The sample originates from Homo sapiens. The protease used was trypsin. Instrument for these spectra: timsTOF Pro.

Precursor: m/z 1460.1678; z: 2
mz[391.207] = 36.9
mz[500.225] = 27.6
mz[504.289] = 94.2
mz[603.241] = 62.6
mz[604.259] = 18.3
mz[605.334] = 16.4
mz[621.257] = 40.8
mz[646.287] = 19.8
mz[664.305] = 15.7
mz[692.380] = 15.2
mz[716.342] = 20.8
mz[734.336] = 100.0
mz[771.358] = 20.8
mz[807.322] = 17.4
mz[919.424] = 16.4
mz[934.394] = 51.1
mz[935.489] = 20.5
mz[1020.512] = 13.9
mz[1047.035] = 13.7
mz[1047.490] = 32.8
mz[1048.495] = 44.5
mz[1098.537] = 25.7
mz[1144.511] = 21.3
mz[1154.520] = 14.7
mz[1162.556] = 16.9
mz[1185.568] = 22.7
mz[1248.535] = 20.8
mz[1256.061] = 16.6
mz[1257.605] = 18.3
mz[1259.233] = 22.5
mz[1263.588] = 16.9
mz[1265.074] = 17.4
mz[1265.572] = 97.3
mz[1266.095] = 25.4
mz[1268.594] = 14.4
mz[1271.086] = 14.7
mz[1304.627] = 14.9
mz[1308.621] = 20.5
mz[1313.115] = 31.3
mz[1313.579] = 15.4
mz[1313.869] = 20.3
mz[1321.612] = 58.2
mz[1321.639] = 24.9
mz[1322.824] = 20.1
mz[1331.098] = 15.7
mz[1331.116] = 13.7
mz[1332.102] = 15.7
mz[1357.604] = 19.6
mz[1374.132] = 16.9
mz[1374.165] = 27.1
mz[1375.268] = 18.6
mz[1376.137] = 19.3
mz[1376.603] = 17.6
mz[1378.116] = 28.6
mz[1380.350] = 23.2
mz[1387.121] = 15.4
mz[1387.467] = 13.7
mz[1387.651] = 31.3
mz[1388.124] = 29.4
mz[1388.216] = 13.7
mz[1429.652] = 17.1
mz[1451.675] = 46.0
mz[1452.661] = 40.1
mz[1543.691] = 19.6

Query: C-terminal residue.
Glutamine [Q].

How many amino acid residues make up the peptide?
The peptide is 26 residues long.

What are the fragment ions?
391.21 y3, 504.29 y4, 605.33 y5, 935.49 y8, 1098.54 y9, 1185.57 y10, 1429.65 y12, 1543.69 y13, 1374.13 y24++, 621.26 b6, 734.34 b7, 1047.49 b10, 1263.59 b12, 1265.07 b23++, 1321.61 b24++, 1387.12 b25++, 603.24 b6-H2O, 1144.51 b11-H2O, 1256.06 b23-H2O++, 1313.12 b24-NH3++, 1378.12 b25-H2O++, 1451.68 precursor-NH3++

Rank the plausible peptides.
TAFDDAIAELDTLNEDSYKDSTLIMQ (prob. 0.99)

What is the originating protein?
14-3-3 protein gamma (YWHAG, P61981), residues 199 to 224.

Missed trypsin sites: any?
It contains 1, located after K19.

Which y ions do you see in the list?
y3, y4, y5, y8, y9, y10, y12, y13 and y24.

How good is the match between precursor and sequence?
Referenced to the computed m/z of 1460.1762, the error is -5.8 ppm.